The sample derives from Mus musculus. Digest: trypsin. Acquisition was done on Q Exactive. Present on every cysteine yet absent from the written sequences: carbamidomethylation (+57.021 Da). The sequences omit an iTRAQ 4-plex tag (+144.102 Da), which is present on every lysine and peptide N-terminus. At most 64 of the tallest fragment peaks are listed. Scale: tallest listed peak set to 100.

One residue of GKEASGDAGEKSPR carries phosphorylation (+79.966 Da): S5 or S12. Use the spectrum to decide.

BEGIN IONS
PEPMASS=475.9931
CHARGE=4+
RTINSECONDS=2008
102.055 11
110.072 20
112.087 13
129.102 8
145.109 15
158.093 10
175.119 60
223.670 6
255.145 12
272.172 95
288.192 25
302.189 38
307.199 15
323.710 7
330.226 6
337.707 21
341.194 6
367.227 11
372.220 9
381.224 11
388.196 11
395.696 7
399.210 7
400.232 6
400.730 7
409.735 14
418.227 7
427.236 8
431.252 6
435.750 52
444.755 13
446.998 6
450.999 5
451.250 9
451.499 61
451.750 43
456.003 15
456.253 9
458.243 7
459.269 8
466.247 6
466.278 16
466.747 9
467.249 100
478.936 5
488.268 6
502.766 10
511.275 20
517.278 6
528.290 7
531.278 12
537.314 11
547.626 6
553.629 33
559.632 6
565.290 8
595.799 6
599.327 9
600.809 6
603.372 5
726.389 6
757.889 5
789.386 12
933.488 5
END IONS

When tested against b6²⁺ at 409.735, b7²⁺ at 467.249 and b9²⁺ at 531.278, the placement at S12 holds and the placement at S5 does not. The site is S12, that is, GKEASGDAGEKS[+79.9663]PR.

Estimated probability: 99%
Assignments:
* 467.249 = b7²⁺
* 272.172 = y2
* 451.499 = precursor-H3PO4⁴⁺
* 175.119 = y1
* 435.750 = y7-H3PO4²⁺
* 451.750 = precursor-H3PO4⁴⁺ iso1
* 302.189 = b3²⁺
* 337.707 = b4²⁺
* 307.199 = y4-H3PO4²⁺
* 145.109 = intact tag
* 409.735 = b6²⁺
* 112.087 = imm R-NH3
* 531.278 = b9²⁺
* 255.145 = y2-NH3
* 381.224 = b5²⁺
* 102.055 = imm E
* 502.766 = b8²⁺
* 158.093 = y1-NH3
* 372.220 = b5-H2O²⁺
* 565.290 = y10-H3PO4²⁺
* 459.269 = int. GEK
* 458.243 = b7-H2O²⁺
* 400.730 = b6-H2O²⁺
* 600.809 = y11-H3PO4²⁺
* 595.799 = b10²⁺
* 400.232 = y6-H3PO4²⁺
* 488.268 = b11³⁺
* 341.194 = y3-H3PO4
* 603.372 = b3
* 933.488 = b7